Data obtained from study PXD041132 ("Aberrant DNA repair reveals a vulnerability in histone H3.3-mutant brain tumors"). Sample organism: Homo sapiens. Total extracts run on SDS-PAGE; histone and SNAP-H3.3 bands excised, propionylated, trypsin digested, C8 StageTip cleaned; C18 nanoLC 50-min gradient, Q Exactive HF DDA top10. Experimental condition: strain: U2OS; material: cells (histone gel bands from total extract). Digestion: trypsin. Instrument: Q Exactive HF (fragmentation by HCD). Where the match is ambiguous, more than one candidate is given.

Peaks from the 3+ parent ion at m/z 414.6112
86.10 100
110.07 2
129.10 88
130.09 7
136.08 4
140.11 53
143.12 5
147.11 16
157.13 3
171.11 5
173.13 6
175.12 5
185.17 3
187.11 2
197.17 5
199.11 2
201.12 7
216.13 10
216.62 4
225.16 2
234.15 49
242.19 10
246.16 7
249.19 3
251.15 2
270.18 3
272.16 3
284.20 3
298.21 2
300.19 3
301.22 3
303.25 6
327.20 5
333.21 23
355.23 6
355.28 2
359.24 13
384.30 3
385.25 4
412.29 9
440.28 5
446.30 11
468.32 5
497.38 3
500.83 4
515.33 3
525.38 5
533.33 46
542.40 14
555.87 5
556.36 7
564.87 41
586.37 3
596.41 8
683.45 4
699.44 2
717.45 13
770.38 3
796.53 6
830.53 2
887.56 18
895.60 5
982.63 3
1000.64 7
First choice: IKLGLK[Propionyl]SLVSK (45%) / IKLGIK[Propionyl]SLVSK (45%)
The I/L forms fit the peaks equally well.
Neutral mass: 1240.812 Da
Fragment ions (best match):
147.11,y1
234.15,y2
333.21,y3
446.30,y4
533.33,y5
717.45,y6
830.53,y7
887.56,y8
1000.64,y9
500.83,y9(2+)
564.87,y10(2+)
242.19,b2
412.29,b4
525.38,b5
796.53,b7
129.10,y1-H2O
130.09,y1-NH3
216.13,y2-H2O
699.44,y6-H2O
982.63,y9-H2O
555.87,y10-H2O(2+)
556.36,y10-NH3(2+)
225.16,b2-NH3
384.30,a4
497.38,a5
143.12,internal LG-CO
171.11,internal LG
173.13,internal SL-CO
187.11,internal VS
201.12,internal SL
272.16,internal K[Propionyl]S
284.20,internal LGL
298.21,internal LK[Propionyl]
300.19,internal SLV
385.25,internal LK[Propionyl]S
468.32,internal LGLK[Propionyl]
86.10,imm. L/I